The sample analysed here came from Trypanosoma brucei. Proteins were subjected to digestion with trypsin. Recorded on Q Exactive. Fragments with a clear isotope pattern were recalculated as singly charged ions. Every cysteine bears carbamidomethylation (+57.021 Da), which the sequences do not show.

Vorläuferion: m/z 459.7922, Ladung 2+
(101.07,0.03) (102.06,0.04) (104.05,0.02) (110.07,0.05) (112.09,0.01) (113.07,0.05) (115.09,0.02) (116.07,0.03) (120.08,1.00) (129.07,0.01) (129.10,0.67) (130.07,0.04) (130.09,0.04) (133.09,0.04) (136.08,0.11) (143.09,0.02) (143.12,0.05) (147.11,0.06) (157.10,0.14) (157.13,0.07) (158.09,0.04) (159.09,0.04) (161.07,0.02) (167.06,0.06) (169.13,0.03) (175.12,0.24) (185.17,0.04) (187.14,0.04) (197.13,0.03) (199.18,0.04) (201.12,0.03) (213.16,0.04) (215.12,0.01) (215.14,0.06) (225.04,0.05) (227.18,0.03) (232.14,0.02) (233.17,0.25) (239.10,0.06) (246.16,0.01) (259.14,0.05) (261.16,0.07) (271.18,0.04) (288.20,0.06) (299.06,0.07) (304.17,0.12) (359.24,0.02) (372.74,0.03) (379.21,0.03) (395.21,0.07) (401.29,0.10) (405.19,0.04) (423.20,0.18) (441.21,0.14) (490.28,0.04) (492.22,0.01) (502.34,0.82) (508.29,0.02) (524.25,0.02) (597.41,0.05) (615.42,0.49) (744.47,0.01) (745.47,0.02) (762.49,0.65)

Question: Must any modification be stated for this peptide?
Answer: Nope.

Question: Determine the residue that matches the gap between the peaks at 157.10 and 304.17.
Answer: The spacing comes out at 147.07. That corresponds to phenylalanine (F), residue mass 147.07.

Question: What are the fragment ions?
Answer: y1 175.12; y2 288.20; y3 401.29; y4 502.34; y5 615.42; y6 762.49; b2 157.10; b3 304.17; b7 744.47; y1-17 158.09; y2-17 271.18; y5-18 597.41; y6-17 745.47; y6-18(2+) 372.74; a2 129.10; internal LT-28 187.14; internal LT-18 197.13; internal LI-28 199.18; internal LT 215.14; internal LI 227.18; internal FL-28 233.17; internal FL 261.16; immonium R-17 112.09; immonium F 120.08

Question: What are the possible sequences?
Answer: GVFLTLIR
ID confidence: 99%

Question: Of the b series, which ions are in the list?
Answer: b2, b3 and b7.

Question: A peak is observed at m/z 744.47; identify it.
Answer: At m/z 744.47 the ion is b7, which denotes the first 7 residues (GVFLTLI), charge 1+.